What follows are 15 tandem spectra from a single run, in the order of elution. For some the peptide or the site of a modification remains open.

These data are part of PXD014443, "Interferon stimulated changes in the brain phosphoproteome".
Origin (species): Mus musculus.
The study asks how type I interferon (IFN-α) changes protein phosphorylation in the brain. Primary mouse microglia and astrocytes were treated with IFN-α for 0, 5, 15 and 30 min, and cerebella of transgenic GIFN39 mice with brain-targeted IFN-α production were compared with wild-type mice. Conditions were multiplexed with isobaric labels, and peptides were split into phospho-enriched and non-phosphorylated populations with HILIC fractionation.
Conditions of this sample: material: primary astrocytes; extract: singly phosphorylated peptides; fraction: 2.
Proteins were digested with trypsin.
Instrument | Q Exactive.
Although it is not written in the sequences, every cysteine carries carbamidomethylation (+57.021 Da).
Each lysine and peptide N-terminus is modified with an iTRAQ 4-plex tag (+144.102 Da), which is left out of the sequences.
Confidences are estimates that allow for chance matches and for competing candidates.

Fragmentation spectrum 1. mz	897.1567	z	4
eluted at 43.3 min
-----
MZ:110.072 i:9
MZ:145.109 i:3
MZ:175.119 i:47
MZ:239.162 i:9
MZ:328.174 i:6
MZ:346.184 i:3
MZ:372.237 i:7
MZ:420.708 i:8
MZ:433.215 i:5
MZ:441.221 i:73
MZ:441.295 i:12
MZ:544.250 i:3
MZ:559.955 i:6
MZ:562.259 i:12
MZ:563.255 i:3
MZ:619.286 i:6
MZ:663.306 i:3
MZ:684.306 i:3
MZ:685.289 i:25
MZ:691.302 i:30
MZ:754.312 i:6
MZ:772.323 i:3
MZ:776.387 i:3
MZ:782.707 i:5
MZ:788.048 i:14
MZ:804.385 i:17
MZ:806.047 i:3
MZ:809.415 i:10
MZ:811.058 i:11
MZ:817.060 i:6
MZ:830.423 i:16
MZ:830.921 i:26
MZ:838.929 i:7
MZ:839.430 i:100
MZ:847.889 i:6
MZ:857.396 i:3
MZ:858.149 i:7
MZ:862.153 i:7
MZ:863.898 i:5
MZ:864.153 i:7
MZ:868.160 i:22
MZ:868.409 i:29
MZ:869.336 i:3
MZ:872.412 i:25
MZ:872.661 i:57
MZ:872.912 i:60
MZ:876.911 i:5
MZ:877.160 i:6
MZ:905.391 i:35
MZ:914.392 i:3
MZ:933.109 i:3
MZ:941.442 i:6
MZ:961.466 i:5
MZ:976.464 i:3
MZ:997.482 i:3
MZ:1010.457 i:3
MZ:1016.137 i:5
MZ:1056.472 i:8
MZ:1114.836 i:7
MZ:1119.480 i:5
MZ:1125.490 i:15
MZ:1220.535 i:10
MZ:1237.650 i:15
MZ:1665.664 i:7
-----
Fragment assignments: none
Peptide: none found

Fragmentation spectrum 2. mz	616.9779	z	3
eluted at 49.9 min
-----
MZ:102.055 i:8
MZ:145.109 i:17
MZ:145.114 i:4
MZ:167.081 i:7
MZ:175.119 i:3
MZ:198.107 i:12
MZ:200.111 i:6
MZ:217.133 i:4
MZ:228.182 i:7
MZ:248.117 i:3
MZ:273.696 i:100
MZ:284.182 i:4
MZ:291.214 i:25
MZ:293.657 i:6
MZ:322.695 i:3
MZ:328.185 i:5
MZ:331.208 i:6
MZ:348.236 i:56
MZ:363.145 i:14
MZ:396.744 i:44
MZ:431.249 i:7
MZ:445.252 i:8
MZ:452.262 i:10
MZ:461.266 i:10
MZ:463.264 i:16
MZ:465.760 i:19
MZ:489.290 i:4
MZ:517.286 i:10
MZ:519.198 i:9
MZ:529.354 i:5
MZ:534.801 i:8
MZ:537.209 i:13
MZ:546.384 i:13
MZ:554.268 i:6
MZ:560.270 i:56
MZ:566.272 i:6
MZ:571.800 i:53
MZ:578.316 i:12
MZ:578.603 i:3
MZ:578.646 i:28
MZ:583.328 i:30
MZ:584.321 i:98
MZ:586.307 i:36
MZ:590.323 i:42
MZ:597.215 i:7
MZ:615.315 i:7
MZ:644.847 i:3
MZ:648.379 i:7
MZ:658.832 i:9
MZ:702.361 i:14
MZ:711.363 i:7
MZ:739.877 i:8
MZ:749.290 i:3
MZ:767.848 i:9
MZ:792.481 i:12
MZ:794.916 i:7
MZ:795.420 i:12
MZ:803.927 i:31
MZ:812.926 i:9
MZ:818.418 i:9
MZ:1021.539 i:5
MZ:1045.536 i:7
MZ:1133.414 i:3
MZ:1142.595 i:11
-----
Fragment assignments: none
Peptide: unidentified

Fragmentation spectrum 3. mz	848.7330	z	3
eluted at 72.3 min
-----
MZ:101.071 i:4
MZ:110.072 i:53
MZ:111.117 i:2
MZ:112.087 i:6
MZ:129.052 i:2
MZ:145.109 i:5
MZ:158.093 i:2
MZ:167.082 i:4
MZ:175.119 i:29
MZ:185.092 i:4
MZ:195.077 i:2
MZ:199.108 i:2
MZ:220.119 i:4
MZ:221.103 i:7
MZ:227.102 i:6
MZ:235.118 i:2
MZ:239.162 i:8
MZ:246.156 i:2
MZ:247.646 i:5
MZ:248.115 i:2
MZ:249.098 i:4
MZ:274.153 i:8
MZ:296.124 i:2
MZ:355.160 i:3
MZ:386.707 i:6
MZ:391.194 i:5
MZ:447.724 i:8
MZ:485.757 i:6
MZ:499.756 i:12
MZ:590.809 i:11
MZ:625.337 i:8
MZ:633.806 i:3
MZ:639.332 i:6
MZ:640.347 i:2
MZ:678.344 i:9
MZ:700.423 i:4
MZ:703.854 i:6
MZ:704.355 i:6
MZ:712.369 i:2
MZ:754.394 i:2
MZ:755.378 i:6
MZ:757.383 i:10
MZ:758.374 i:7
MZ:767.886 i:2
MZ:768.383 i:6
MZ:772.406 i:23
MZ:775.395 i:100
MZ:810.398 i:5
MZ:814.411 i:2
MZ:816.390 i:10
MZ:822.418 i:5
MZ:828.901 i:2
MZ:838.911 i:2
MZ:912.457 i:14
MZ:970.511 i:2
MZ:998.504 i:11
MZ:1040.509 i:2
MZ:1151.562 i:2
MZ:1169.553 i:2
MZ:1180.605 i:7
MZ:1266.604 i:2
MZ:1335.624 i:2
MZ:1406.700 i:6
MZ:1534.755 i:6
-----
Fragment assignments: none
Peptide: none found

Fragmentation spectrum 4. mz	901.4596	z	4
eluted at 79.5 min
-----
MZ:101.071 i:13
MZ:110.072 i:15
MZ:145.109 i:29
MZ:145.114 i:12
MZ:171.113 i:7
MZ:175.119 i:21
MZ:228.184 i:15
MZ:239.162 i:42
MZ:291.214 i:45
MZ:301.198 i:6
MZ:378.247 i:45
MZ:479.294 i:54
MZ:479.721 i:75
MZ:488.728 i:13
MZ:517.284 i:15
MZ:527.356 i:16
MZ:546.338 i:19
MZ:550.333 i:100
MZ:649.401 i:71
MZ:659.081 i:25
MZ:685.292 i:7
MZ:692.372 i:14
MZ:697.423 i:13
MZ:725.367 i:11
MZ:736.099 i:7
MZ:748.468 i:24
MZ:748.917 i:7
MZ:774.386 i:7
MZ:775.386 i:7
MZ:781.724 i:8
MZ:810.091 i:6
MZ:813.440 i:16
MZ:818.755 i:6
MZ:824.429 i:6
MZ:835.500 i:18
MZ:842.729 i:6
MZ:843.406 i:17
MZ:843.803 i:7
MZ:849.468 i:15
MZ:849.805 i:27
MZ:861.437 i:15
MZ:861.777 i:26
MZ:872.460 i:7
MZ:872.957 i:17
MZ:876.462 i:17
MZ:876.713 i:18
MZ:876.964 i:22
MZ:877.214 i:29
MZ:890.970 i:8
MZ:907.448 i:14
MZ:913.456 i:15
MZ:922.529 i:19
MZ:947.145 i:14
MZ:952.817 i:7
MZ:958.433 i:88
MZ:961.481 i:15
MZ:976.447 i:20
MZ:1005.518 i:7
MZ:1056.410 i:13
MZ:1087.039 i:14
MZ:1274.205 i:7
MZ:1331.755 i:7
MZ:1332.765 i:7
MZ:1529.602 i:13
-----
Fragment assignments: none
Peptide: not identified

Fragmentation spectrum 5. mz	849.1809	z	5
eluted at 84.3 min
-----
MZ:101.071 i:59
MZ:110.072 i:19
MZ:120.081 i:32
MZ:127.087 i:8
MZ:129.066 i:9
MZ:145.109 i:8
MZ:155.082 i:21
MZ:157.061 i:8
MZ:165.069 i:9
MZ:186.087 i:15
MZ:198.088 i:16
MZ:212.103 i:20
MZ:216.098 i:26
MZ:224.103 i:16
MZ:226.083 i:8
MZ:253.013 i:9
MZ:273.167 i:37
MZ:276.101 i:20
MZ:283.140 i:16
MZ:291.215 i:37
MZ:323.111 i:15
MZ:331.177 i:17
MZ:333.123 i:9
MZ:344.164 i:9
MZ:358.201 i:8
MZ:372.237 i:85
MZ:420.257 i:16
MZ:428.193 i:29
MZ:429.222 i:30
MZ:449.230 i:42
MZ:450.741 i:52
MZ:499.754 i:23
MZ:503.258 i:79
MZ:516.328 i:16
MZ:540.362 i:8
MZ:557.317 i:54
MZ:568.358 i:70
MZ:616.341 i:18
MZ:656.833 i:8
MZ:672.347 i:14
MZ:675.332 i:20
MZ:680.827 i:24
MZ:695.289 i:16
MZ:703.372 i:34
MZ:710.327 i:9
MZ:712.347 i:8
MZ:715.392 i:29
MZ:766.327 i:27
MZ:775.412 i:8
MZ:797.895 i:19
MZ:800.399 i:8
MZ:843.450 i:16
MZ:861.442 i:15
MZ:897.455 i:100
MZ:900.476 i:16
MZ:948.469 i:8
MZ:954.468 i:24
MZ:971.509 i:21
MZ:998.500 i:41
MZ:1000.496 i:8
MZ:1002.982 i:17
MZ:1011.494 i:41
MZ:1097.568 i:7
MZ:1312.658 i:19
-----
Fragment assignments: none
Peptide: not identified

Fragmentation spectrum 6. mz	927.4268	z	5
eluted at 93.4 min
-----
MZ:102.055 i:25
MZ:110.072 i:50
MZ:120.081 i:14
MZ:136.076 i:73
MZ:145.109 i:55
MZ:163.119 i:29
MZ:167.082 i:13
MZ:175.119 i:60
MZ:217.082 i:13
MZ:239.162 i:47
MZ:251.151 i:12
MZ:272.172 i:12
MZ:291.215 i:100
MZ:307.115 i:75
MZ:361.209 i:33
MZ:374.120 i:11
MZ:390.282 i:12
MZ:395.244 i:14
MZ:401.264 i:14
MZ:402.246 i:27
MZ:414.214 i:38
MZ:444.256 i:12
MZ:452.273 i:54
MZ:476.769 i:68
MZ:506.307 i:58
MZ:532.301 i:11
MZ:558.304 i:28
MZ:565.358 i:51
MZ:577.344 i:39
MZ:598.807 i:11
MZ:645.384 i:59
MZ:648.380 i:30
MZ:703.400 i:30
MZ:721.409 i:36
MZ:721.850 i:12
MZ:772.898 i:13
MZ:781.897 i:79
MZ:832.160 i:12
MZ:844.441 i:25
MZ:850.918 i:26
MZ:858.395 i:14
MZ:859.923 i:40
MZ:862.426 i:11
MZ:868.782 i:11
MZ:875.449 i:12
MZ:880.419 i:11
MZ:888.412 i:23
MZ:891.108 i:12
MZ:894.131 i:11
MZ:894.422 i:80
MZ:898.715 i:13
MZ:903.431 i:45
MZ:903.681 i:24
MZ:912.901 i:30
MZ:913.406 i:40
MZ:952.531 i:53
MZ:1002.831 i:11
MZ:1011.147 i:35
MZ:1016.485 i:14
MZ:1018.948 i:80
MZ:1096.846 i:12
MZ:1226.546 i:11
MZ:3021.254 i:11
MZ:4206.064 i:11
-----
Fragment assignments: none
Peptide: not identified

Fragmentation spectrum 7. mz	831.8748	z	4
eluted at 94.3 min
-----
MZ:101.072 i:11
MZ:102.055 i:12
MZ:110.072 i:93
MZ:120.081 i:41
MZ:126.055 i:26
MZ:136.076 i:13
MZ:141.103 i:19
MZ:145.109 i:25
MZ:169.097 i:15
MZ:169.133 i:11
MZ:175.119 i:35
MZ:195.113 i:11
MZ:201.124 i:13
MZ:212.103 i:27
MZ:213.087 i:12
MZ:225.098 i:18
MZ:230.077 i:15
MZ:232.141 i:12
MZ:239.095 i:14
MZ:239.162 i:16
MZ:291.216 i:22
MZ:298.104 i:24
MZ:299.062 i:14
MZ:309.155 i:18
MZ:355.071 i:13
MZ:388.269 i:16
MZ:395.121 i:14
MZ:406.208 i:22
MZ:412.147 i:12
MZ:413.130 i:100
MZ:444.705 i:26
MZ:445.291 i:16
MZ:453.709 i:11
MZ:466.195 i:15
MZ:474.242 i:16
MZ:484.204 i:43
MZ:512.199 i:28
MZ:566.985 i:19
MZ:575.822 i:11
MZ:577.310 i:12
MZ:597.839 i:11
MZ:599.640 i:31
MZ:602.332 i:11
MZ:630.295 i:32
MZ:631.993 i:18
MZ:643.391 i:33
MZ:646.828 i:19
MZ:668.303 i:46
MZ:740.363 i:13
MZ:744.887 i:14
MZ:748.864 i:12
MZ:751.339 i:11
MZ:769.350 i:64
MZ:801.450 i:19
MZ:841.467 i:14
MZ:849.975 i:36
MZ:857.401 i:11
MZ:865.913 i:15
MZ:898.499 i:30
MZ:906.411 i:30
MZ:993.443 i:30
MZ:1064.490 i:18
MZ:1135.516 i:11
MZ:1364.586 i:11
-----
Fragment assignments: none
Peptide: no reliable match

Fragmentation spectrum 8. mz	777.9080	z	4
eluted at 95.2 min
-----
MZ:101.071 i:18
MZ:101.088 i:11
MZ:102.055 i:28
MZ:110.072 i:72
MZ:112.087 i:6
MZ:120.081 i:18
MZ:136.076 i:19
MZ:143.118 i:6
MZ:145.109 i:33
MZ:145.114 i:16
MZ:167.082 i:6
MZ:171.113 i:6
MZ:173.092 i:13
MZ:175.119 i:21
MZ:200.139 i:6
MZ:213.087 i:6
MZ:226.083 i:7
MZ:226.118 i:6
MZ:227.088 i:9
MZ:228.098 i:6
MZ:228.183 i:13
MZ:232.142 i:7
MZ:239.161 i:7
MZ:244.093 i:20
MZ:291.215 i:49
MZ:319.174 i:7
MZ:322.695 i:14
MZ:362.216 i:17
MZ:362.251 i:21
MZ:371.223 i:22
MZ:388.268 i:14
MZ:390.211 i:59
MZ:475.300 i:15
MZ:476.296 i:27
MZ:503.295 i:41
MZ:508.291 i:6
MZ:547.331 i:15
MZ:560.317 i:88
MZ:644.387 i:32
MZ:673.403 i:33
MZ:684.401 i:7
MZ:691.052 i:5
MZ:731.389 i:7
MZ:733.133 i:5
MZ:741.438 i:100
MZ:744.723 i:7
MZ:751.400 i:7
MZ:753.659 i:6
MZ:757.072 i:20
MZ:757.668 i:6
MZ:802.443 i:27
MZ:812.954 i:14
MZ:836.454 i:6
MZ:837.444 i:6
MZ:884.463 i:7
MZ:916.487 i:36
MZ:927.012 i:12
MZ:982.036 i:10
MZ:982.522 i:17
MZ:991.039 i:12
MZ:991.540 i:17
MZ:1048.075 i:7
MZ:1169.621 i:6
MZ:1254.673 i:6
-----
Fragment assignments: none
Peptide: no reliable match

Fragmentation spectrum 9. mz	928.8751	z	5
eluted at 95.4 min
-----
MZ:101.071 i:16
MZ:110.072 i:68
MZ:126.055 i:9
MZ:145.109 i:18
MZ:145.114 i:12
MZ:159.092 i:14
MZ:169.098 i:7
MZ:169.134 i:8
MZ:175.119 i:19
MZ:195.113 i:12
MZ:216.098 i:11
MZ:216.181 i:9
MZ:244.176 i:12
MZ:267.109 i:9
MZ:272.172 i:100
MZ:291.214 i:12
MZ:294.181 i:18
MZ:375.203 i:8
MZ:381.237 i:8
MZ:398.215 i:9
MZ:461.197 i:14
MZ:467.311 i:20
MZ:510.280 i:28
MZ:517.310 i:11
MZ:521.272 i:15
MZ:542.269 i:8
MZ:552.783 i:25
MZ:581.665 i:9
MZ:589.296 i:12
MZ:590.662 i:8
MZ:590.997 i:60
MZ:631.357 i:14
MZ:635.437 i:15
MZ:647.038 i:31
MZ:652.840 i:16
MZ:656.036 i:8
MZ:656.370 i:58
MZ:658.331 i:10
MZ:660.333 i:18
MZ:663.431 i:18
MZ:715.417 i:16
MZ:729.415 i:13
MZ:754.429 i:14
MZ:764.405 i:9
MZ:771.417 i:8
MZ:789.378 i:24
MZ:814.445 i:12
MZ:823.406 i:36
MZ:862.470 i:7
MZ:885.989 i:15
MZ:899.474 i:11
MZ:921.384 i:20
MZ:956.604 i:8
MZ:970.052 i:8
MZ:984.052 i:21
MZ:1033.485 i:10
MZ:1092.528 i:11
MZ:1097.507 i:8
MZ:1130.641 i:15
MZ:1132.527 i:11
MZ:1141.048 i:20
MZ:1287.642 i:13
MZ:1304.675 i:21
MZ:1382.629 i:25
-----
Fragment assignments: none
Peptide: unassigned

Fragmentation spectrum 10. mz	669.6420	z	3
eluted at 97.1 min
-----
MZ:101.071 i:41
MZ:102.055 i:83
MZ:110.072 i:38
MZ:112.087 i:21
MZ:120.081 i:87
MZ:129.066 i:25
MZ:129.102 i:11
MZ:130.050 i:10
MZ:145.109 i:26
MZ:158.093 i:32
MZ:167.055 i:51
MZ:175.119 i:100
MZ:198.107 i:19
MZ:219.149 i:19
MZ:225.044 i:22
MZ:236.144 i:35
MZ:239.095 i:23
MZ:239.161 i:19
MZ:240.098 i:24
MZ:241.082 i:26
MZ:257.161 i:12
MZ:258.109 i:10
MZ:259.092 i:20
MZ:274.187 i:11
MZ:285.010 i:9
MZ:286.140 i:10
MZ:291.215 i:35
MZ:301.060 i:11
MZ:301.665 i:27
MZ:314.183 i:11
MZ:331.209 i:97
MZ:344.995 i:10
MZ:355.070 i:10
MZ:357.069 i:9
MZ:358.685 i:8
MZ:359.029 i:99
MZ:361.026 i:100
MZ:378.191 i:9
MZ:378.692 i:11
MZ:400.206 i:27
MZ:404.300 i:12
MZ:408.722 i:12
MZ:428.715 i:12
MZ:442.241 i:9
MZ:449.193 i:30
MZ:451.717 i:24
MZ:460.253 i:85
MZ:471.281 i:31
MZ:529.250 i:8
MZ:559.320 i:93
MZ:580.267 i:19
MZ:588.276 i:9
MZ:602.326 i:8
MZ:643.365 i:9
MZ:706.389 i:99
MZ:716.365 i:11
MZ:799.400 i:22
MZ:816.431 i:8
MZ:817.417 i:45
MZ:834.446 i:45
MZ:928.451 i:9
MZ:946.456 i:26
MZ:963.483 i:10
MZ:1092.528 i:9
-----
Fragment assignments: none
Peptide: unknown

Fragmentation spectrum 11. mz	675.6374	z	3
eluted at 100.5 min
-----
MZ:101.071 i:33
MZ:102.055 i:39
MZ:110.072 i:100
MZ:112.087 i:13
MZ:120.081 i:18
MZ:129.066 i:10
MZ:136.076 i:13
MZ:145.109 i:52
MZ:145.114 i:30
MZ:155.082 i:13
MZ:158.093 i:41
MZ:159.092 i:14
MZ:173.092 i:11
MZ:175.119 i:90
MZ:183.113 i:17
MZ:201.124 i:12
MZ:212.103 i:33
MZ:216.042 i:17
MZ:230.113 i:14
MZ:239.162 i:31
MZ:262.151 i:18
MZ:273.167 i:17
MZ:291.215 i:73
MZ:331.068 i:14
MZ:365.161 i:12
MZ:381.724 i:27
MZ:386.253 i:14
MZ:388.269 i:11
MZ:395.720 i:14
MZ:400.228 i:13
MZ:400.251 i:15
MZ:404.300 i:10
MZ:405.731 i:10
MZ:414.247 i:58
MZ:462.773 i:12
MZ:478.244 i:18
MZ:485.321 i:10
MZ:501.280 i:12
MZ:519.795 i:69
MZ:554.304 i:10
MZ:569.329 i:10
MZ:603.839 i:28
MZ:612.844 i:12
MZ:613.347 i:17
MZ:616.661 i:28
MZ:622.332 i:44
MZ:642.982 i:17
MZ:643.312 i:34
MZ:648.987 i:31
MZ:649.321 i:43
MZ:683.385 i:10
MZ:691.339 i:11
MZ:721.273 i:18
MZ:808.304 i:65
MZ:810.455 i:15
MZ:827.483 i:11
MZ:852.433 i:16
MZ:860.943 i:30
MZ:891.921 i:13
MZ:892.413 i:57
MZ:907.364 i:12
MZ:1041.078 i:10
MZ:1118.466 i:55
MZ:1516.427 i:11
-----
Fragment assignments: none
Peptide: no reliable match

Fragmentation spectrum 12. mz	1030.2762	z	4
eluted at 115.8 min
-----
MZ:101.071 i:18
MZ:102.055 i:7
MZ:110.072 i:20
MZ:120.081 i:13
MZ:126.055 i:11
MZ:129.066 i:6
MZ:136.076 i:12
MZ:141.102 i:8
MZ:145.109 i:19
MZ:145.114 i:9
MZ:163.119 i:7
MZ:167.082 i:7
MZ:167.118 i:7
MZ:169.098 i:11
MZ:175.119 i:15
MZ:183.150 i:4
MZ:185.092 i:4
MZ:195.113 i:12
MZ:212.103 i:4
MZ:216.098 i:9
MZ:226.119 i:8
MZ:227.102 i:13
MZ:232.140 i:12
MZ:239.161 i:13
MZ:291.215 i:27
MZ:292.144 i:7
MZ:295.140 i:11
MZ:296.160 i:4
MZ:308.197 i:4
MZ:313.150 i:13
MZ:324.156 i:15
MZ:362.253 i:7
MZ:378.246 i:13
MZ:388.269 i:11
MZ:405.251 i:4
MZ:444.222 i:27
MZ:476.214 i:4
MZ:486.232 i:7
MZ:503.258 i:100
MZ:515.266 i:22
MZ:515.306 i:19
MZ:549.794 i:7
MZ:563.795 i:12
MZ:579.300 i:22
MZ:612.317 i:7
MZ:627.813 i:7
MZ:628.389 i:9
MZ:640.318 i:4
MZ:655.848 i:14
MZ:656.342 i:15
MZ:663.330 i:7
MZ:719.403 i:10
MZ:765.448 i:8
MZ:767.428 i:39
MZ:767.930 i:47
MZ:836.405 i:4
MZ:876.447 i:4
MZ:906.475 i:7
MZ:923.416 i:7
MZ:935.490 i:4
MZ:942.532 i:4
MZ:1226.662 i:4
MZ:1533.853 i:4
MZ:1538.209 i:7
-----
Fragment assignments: none
Peptide: none found

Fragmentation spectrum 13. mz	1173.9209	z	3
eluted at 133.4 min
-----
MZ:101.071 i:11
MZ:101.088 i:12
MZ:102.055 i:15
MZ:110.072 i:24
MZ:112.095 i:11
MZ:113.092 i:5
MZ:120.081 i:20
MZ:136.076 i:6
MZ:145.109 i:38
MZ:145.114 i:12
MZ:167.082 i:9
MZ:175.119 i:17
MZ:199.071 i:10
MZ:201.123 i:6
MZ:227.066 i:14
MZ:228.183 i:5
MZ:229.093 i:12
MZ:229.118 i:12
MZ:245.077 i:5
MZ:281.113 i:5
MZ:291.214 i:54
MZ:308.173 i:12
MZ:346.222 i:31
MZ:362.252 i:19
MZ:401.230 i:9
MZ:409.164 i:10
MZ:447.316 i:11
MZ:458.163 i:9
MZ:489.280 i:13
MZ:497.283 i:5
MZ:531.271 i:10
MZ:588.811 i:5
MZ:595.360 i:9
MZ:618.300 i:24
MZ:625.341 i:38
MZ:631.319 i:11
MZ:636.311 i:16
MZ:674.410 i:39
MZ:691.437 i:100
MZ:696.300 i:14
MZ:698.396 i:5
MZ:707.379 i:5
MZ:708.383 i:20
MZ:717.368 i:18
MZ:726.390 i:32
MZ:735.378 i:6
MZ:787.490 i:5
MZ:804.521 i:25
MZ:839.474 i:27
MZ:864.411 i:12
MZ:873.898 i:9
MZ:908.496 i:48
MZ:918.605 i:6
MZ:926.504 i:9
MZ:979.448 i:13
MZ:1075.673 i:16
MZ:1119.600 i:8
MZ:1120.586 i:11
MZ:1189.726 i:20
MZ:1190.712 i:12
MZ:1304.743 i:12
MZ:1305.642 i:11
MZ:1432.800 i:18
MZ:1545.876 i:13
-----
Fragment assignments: none
Peptide: not identified

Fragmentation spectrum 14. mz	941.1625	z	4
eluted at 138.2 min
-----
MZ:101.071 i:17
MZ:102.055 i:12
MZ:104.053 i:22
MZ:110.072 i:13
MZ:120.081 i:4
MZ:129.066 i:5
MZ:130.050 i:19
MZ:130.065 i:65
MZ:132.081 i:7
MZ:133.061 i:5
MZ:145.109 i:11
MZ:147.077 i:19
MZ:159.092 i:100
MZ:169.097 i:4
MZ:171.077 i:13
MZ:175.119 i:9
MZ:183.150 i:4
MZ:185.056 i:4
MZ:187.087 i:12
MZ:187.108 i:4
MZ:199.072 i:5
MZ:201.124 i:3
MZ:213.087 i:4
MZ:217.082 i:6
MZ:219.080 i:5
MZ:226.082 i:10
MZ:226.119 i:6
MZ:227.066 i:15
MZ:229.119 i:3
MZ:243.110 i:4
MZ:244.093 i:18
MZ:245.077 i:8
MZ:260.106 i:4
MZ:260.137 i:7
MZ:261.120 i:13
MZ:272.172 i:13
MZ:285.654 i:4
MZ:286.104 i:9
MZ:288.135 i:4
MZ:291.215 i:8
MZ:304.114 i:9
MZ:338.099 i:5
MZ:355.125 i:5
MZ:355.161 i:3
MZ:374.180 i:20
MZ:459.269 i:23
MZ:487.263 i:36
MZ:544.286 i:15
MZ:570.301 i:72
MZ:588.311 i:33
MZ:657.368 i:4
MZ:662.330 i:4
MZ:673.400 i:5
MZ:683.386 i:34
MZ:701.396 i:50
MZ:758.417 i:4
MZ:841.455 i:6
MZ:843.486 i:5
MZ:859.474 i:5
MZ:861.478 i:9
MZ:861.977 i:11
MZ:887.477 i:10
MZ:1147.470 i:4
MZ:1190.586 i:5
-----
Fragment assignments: none
Peptide: unknown

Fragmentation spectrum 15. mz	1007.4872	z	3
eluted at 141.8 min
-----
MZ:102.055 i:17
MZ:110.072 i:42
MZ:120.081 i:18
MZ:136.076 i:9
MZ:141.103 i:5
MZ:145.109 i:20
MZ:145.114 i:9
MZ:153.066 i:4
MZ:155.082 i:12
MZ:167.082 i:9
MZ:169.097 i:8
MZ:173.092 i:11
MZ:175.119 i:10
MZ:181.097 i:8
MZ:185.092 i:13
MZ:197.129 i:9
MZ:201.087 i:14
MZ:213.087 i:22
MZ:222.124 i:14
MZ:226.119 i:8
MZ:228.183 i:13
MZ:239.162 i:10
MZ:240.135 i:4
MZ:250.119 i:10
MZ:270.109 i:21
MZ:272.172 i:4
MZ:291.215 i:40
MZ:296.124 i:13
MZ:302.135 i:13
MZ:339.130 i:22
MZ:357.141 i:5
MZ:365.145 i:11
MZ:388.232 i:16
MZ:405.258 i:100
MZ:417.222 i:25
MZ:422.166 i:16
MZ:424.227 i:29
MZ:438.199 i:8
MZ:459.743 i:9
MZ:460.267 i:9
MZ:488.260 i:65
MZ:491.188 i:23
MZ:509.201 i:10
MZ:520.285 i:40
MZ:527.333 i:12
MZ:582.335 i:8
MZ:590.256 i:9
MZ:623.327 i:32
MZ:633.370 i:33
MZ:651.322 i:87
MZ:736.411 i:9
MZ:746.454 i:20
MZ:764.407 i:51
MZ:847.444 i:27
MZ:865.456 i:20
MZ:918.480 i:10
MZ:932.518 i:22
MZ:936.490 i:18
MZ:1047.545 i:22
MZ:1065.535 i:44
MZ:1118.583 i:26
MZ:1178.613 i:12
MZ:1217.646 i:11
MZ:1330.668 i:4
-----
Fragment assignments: none
Peptide: unknown